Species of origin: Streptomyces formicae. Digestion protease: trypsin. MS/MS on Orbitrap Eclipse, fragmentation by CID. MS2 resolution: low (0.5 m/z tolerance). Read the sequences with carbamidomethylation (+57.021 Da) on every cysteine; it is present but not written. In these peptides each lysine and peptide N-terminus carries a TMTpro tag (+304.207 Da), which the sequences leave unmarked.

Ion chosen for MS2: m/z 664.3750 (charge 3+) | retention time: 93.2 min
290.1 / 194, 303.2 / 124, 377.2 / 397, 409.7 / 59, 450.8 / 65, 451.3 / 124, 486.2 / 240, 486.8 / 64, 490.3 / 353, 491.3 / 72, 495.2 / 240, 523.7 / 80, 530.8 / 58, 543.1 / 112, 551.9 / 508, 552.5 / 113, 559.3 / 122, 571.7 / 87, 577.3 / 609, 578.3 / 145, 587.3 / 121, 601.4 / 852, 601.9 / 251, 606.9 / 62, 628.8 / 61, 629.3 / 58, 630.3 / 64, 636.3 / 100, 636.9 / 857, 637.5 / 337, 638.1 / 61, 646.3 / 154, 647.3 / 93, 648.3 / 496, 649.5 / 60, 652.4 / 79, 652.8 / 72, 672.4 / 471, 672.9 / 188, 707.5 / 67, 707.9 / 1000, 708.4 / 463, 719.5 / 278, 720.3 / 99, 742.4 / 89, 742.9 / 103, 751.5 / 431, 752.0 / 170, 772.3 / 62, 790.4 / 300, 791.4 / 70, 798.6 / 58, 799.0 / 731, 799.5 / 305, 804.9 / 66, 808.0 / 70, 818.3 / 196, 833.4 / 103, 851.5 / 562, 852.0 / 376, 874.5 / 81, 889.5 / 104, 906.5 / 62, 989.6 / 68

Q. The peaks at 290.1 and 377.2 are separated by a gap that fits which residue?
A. Here the gap is 87.1, a match for serine (S) with its residue mass of 87.0.

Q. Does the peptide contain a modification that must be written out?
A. No, there is none to report.

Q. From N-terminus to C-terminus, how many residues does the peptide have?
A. A total of 17 residues.

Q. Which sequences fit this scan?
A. VQIADSALVAAASLSDR
Certainty: 0.99

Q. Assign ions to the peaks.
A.
* 290.1 = y2
* 377.2 = y3
* 490.3 = y4
* 491.3 = y4 isotope
* 551.9 = b8++
* 559.3 = y5-H2O
* 577.3 = y5
* 578.3 = y5 isotope
* 601.4 = b9++
* 629.3 = y13-H2O++
* 630.3 = y6-H2O
* 636.9 = b10++
* 648.3 = y6
* 649.5 = y6 isotope
* 672.4 = b11++
* 707.9 = b12++
* 719.5 = y7
* 720.3 = y7 isotope
* 742.4 = b13-H2O++
* 751.5 = b13++
* 790.4 = y8
* 791.4 = y8 isotope
* 799.0 = b14-H2O++
* 808.0 = b14++
* 851.5 = b15++
* 889.5 = y9
* 989.6 = b7